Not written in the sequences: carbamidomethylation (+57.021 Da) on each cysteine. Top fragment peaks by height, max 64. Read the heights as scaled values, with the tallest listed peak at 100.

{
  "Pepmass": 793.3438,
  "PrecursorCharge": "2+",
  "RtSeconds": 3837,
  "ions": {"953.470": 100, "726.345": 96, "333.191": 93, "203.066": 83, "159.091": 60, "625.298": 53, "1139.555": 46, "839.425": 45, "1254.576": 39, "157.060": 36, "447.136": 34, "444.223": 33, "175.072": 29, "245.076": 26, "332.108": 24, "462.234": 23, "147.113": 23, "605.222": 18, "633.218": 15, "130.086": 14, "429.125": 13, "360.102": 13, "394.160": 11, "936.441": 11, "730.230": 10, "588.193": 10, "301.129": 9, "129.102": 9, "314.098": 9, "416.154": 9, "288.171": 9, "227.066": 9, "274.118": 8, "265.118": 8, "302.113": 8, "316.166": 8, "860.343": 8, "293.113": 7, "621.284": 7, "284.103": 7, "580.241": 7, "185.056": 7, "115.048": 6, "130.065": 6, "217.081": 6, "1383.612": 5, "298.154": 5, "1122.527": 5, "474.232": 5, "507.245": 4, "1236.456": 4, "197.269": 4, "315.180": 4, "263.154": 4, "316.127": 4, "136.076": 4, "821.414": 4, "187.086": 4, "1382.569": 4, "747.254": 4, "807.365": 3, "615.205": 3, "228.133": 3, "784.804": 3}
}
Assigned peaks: 147.113 is y1+ +K, 333.191 is y2+ +W, 462.234 is y3+ +E, 625.298 is y4+ +Y, 726.345 is y5+ +T, 839.425 is y6+ +L, 953.470 is y7+ +N, 1139.555 is y8+ +W, 1254.576 is y9+ +D, 1383.612 is y10+ +E, 203.066 is b2+ +SD, 332.108 is b3+ +E, 447.136 is b4+ +D, 633.218 is b5+ +W, 747.254 is b6+ +N, 860.343 is b7+ +L, 129.102 is y1-H2O+, 130.086 is y1-NH3+, 315.180 is y2-H2O+, 316.166 is y2-NH3+, 444.223 is y3-H2O+, 821.414 is y6-H2O+, 936.441 is y7-NH3+, 1122.527 is y8-NH3+, 185.056 is b2-H2O+, 314.098 is b3-H2O+, 429.125 is b4-H2O+, 615.205 is b5-H2O+, 730.230 is b6-NH3+, 1236.456 is b10-NH3+, 175.072 is a2+, 605.222 is a5+, 217.081 is int(DE-CO), 227.066 is int(DE-H2O), 228.133 is int(NL), 245.076 is int(DE), 265.118 is int(TY), 274.118 is int(DW-CO), 293.113 is int(YE), 301.129 is int(WN), 302.113 is int(DW), 316.127 is int(EW), 360.102 is int(DED), 394.160 is int(TYE), 416.154 is int(DWN), 507.245 is int(LTYE), 580.241 is int(TYEW), 136.076 is Y immonium, 159.091 is W immonium
ID: SDEDWNLTYEWK
Confidence: near certain
Share of listed intensity explained: 91%; Cleavages seen: 10 of 11; Organism: Sordaria macrospora; Measured neutral mass: 1584.673 Da

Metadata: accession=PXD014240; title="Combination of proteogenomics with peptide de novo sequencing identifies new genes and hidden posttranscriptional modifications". The origin of the sample is Sordaria macrospora. Sample details: strain: R19027 (wild type); genotype: wild type; genome: PRJNA391581; material: mycelium; time: 7 days; medium: BMM liquid medium; method: trypsin digestion, pH 8. Proteins were digested with trypsin.